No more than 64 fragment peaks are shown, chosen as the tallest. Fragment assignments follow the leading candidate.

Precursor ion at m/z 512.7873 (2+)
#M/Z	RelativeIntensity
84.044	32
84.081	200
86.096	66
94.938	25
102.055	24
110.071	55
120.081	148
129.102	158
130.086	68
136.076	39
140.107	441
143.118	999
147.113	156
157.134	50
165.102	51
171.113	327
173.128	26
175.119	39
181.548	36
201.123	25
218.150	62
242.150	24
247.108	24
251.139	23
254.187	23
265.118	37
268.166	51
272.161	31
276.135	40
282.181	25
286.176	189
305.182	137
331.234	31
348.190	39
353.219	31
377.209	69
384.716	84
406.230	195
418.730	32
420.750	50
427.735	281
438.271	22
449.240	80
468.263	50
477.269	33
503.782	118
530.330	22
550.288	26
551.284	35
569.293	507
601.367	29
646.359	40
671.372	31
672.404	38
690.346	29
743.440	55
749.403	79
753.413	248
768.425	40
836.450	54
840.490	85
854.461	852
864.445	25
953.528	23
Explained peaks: 147.113: y1 +K, 218.150: y2 +A, 305.182: y3 +S, 406.230: y4 +T, 569.293: y5 +Y, 753.413: y6 +K[Propionyl], 377.209: y6++, 854.461: y7 +T, 427.735: y7++, 953.528: y8 +V, 477.269: y8++, 171.113: b2 +AV, 272.161: b3 +T, 129.102: y1-H2O, 130.086: y1-NH3, 201.123: y2-NH3, 551.284: y5-H2O, 836.450: y7-H2O, 418.730: y7-H2O++, 468.263: y8-H2O++, 438.271: b4-H2O, 143.118: a2, 503.782: precursor-H2O++, 247.108: int(YT-H2O), 265.118: int(YT), 268.166: int(TK[Propionyl]-H2O), 286.176: int(TK[Propionyl]), 348.190: int(K[Propionyl]Y), 449.240: int(TK[Propionyl]Y), 550.288: int(TK[Propionyl]YT), 84.081: immonium K-NH3, 136.076: immonium Y
Top hit: AVTK[Propionyl]YTSAK [fairly confident]
PTMs: propionylation on K4
Formula: C46H77N11O15
Matched intensity: 74%
Cleavages seen: 8 of 8
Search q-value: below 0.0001
Measured neutral mass: 1023.560 Da

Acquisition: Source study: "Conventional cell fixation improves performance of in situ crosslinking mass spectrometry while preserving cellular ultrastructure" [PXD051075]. The study covers Escherichia coli and Homo sapiens. Conditions of this sample: strain: A549; material: cells; treatment: 4% formaldehyde fixation; dose: 1 mM labeling reagent; time: 30 min labeling; medium: Ham's F-12K with 10% FBS. Proteolysis: trypsin. Instrument and fragmentation method: Orbitrap Eclipse, HCD.